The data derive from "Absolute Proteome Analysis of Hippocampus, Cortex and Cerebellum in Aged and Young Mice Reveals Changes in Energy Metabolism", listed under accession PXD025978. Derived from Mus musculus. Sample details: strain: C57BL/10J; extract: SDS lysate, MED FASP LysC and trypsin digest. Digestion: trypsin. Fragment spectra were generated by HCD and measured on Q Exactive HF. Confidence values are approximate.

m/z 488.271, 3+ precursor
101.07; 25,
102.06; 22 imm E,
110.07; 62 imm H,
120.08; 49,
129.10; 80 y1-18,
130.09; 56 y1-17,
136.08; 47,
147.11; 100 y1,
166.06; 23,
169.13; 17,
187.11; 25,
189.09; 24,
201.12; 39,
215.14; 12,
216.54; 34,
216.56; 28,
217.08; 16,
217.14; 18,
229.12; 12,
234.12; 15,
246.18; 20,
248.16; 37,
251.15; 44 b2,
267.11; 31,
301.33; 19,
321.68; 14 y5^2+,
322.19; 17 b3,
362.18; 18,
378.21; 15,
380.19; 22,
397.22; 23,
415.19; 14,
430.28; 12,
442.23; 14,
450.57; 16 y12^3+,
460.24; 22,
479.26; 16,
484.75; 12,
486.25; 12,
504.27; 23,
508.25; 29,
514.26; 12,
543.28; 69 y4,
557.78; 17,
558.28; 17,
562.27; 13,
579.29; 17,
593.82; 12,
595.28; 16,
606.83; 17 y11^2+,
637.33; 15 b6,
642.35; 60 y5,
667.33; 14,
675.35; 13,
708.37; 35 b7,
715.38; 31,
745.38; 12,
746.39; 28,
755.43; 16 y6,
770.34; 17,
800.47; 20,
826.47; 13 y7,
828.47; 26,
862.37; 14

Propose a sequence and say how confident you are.
1) LHASVEALVCHRK (0.99)